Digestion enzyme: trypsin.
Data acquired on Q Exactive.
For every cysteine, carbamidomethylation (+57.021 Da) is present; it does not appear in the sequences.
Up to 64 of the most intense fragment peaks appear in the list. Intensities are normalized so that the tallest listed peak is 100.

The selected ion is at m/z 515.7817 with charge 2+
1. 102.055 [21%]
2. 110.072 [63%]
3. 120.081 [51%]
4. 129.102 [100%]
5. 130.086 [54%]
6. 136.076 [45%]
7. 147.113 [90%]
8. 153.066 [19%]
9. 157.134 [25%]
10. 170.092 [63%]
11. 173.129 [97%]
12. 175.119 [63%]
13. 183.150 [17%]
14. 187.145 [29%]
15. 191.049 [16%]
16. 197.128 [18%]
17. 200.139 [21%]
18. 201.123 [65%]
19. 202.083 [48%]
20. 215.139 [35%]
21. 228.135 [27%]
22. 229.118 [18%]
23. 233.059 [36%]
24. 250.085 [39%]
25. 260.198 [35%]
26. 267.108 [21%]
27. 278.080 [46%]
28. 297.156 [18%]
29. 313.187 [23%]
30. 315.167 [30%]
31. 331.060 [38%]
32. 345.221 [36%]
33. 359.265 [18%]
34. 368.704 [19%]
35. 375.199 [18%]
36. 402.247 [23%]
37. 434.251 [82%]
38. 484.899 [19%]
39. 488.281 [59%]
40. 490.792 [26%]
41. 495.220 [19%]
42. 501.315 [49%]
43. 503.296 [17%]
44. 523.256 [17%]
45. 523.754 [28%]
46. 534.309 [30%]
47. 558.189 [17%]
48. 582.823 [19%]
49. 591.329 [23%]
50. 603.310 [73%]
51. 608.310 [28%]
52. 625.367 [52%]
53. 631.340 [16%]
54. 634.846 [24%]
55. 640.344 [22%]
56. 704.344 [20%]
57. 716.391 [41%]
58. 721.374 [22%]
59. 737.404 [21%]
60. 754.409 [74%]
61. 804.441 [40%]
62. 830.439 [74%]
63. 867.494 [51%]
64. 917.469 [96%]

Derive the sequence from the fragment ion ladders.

The 2+ precursor ion, m/z 515.7817, has neutral mass 1029.549 Da.

y series read C-terminus first; origin at water plus a proton (19.018):
y1 175.119: +156.101 = R
y3 375.199: +200.080 = possibly A + E
y4 488.281: +113.082 = L/I
y5 603.310: +115.029 = D
y6 716.391: +113.081 = L/I
y7 830.439: +114.048 = N
y8 917.469: +87.030 = S
Taking the last y ion from MH+ leaves 113.09 = L/I

b ladder, starting at 1.007 for a proton, read from the N-terminus:
b2 201.123: +200.116 = possibly L/I + S, or T + V
b3 315.167: +114.044 = N

Putting the steps together: LSNLDL(200.080 Da)R. This is not a full sequence. Any L could be I.

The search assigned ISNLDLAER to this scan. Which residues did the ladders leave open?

AE weighs 200.080, for the gap of 200.080.
The peptide's calculated mass is 1029.545 Da.

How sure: 99%
Assigned peaks:
  173.129 a2+
  917.469 y8+
  830.439 y7+
  603.310 y5+
  201.123 b2+
  175.119 y1+
  488.281 y4+
  716.391 y6+
  315.167 b3+
  102.055 imm E
  375.199 y3+
  297.156 b3-H2O+